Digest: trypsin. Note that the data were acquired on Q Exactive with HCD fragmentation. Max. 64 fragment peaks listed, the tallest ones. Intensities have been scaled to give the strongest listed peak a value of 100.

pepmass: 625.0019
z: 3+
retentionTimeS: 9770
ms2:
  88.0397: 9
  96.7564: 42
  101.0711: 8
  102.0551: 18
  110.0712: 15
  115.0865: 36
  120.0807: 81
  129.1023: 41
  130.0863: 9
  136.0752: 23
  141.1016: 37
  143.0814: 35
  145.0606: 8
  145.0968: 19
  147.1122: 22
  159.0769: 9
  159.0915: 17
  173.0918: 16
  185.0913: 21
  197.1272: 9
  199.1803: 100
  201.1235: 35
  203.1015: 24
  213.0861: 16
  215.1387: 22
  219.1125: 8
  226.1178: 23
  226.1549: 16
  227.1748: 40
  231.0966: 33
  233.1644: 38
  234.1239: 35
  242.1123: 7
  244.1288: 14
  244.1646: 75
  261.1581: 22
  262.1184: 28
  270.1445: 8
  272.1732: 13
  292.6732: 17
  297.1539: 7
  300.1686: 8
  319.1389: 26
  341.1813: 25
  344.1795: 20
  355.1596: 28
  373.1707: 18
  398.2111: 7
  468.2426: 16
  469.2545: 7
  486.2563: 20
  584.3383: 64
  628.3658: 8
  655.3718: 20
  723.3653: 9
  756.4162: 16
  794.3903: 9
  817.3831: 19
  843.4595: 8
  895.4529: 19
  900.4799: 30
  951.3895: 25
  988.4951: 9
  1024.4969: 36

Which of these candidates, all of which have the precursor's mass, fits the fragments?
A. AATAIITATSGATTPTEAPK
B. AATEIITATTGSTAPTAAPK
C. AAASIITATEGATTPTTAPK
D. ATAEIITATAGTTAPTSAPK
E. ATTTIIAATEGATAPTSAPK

Which one? B, AATEIITATTGSTAPTAAPK.

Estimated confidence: very strong, 99%
Marked peaks: 244.16 [y2]; 584.34 [y6]; 129.10 [y1-H2O]; 115.09 [a2]; 143.08 [b2]; 900.48 [y10]; 355.16 [b4-H2O]; 341.18 [APTA internal]; 226.12 [b3-H2O]; 147.11 [y1]; 344.18 [TEI internal]; 486.26 [b5]; 655.37 [y7]; 102.06 [immonium E]; 373.17 [b4]; 292.67 [y6^2]; 468.24 [b5-H2O]; 756.42 [y8]; 226.15 [y2-H2O]; 244.13 [b3]; 130.09 [y1-NH3]; 843.46 [y9]; 270.14 [TAP internal]